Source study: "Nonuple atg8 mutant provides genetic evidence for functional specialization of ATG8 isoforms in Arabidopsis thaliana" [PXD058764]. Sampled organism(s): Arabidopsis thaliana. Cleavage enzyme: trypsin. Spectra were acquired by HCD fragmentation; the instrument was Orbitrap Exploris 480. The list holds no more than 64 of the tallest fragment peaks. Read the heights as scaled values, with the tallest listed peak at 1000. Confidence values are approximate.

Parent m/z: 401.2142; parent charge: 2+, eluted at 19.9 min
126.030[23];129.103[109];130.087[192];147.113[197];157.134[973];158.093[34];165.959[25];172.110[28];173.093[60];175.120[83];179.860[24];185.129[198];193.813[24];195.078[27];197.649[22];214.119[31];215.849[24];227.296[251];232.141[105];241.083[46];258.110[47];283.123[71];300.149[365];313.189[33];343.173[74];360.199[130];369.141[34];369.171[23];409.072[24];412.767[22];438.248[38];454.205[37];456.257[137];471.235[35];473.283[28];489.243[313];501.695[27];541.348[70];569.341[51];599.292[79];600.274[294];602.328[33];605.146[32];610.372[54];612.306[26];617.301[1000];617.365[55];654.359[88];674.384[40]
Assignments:
* 175.120 = y1 +R
* 232.141 = y2 +G
* 360.199 = y3 +Q
* 489.243 = y4 +E
* 617.301 = y5 +Q
* 185.129 = b2 +AI
* 313.189 = b3 +Q
* 158.093 = y1-17
* 343.173 = y3-17
* 471.235 = y4-18
* 599.292 = y5-18
* 600.274 = y5-17
* 300.149 = y5-18^2+
* 157.134 = a2
* 258.110 = int(QE)
Ranking:
  AIQEQGR (firm)
Formula: C32H56N12O12; Monoisotopic mass: 800.4141 Da; Precursor mass error: -0.3 ppm; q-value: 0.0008; Stretches of unproven order: A1-I2